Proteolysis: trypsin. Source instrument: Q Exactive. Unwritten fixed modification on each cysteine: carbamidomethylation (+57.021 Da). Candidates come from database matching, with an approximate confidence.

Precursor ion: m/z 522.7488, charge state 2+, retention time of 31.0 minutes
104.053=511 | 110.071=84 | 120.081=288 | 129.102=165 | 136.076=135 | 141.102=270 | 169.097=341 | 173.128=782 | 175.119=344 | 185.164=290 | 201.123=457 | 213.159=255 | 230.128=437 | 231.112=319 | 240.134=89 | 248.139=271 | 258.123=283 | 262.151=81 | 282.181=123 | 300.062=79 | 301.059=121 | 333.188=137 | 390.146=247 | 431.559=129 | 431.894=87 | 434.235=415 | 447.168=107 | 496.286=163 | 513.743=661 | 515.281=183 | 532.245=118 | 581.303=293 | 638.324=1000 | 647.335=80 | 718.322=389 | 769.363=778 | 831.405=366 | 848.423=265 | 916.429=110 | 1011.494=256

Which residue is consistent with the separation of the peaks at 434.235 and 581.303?
The gap amounts to 147.068; the matching residue is phenylalanine (F) at residue mass 147.068.

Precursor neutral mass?
Evaluating 2 × (m/z − 1.00728) gives 1043.483 Da.

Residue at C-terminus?
R = arginine.

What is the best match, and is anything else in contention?
- QFMGFTASR [near certain]

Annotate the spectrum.
175.119 [y_1] | 262.151 [y_2] | 333.188 [y_3] | 434.235 [y_4] | 581.303 [y_5] | 638.324 [y_6] | 769.363 [y_7] | 916.429 [y_8] | 258.123 [b_2-H2O] | 390.146 [b_3-NH3] | 447.168 [b_4-NH3] | 248.139 [a_2] | 513.743 [p-H2O^2+] | 104.053 [immonium M] | 120.081 [immonium F]

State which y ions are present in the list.
y1, y2, y3, y4, y5, y6, y7 and y8.